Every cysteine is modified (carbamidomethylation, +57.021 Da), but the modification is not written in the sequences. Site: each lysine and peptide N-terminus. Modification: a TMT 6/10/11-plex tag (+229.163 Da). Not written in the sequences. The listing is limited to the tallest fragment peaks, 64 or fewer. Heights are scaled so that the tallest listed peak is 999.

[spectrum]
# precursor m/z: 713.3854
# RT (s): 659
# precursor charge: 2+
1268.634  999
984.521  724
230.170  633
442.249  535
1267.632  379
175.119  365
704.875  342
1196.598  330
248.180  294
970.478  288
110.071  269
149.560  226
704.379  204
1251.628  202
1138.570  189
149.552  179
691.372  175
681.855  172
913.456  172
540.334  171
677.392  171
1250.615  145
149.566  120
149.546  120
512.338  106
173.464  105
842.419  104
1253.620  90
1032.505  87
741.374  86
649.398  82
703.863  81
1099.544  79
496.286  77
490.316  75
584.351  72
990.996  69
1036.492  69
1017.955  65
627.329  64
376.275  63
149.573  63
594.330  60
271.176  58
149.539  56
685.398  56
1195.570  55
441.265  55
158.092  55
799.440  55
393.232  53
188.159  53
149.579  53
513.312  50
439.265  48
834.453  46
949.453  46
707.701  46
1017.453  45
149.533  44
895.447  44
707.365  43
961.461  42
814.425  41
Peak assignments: y1 at 175.12, y5 at 513.31, y6 at 584.35, y7 at 685.40, y8 at 799.44, y10 at 984.52, y11 at 1099.54, b2 at 442.25, b4 at 627.33, b5 at 741.37, b6 at 842.42, b7 at 913.46, b8 at 970.48, b10 at 1138.57, y1-NH3 at 158.09, y2-NH3 at 271.18, y4-NH3 at 439.27, y5-NH3 at 496.29, b7-H2O at 895.45, a6 at 814.43, precursor-H2O(2+) at 704.38, precursor-NH3(2+) at 704.88, cleaved tag at 230.17
Peptide: PDGQNTAGPAIR
Probability correct: 0.99
Modifications: only the fixed ones
Share of listed intensity explained: 44%
Backbone bonds with an ion: 9 of 11
Source protein: D-xylose 1-dehydrogenase (NADP(+), D-xylono-1,5-lactone-forming) (CTHT_0008410, G0S017)
Position in protein: 266-277
Observed mass: 1424.756 Da
Specificity: one end was not made by the enzyme
Order taken from the database: G3-Q4, P9-A10

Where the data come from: Sample organism: Thermochaetoides thermophila. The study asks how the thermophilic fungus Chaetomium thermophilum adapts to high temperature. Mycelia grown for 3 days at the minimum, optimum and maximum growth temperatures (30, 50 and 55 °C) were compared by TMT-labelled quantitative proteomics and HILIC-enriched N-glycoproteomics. Experimental condition: strain: CGMCC 3.17990; material: mycelium; medium: CCM medium; time: 3 days growth; temperature: 30, 50 and 55 °C mixed in one TMT set; fraction: 13. The proteins underwent trypsin digestion. Fragmentation by HCD; spectra measured on Q Exactive Plus.